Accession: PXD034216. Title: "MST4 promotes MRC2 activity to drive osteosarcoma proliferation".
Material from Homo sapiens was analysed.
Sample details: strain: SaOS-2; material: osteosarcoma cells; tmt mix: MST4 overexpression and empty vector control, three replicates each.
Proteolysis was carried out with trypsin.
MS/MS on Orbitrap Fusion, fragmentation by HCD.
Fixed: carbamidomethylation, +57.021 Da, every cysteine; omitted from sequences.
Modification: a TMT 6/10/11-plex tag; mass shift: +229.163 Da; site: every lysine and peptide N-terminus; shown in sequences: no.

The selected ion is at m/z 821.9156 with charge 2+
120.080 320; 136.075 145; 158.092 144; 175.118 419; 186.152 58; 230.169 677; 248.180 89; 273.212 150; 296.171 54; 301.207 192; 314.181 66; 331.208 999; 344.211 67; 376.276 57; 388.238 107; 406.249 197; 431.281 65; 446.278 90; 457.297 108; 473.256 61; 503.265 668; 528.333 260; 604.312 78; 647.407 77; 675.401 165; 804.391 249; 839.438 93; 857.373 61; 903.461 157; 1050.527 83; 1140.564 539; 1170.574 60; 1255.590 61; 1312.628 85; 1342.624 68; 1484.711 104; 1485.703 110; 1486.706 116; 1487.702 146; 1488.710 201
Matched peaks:
mz,ion
175.118,y1 +R
331.208,y3 +GV
839.438,y7
1140.564,y10 +TAE
1255.590,y11 +N[Deamidated]
1342.624,y12 +S
301.207,b1 +A
388.238,b2 +S
503.265,b3 +N[Deamidated]
604.312,b4 +T
804.391,b6 +AE
903.461,b7 +V
1050.527,b8 +F
1312.628,b10 +FD
158.092,y1-17
314.181,y3-17
273.212,a1
120.080,immonium F
230.169,tag ion
Proposed peptide: ASN[Deamidated]TAEVFFDGVR
Chance of being right: 0.99
Next best: none in contention
Modifications: deamidation on N3
Calculated mass: 1641.8201 Da
Error: -2.1 ppm
Backbone bonds with an ion: 9 of 12
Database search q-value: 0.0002
Source protein: Very long-chain specific acyl-CoA dehydrogenase, mitochondrial (ACADVL, P49748)
Protein positions: 304-316
Order not shown by the fragments: A5-E6, F9-D10, G11-V12